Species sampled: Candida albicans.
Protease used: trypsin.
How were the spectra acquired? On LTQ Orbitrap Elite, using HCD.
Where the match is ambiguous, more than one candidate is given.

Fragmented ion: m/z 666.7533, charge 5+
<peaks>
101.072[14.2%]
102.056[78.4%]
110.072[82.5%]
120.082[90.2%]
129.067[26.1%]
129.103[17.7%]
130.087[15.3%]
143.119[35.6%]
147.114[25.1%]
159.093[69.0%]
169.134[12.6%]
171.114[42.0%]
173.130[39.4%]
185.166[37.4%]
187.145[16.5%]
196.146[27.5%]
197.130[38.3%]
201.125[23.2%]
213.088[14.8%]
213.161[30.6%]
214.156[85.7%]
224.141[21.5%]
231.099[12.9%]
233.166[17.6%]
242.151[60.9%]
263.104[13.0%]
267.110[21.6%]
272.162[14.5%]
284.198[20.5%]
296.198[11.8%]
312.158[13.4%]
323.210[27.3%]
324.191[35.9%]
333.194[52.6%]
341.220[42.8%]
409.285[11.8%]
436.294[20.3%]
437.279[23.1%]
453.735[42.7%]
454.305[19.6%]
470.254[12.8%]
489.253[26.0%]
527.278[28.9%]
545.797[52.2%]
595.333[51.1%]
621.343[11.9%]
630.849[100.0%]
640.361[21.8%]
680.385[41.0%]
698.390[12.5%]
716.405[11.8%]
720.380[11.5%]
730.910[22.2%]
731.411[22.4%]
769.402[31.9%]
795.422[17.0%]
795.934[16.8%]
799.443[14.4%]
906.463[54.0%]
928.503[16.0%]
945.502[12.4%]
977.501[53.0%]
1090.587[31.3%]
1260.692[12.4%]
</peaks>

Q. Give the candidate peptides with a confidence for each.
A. QIVLFDTLIEHNSTEETVAVLAHEIGHWK
Probability correct: 0.99
Other candidates: none

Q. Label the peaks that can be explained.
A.
mz,ion
101.072,a(1)
102.056,imm. E
110.072,imm. H
120.082,imm. F
129.103,y(1)-H2O
130.087,y(1)-NH3
143.119,VA-CO internal
147.114,y(1)
159.093,imm. W
171.114,VA internal
173.130,TV-CO internal
185.166,IV-CO internal
201.125,TV internal
213.088,TE-H2O internal
213.161,IV internal
214.156,a(2)
224.141,b(2)-H2O
231.099,TE internal
242.151,b(2)
263.104,FD internal
267.110,EH internal
272.162,TVA internal
284.198,AVL internal
323.210,b(3)-H2O
324.191,b(3)-NH3
333.194,y(2)
341.220,b(3)
436.294,b(4)-H2O
437.279,b(4)-NH3
453.735,y(7)^2
454.305,b(4)
470.254,y(3)
489.253,y(8)^2
527.278,y(4)
545.797,y(9)^2
595.333,y(10)^2
630.849,y(11)^2
640.361,y(5)
680.385,y(12)^2
698.390,b(6)-H2O
716.405,b(6)
730.910,y(13)^2
731.411,y(13)^2 M+1
769.402,y(6)
799.443,b(7)-H2O
906.463,y(7)
977.501,y(8)
1090.587,y(9)
1260.692,y(11)

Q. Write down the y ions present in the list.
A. y1, y2, y3, y4, y5, y6, y7, y8, y9, y10, y11, y12 and y13.

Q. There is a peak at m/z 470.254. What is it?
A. Assignment for m/z 470.254: y(3), i.e. the last 3 residues (HWK), charge 1+.

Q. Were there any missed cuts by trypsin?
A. No missed cleavages.

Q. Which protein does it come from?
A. CAAX prenyl protease (STE24, A0A1D8PL01), residues 278 to 306.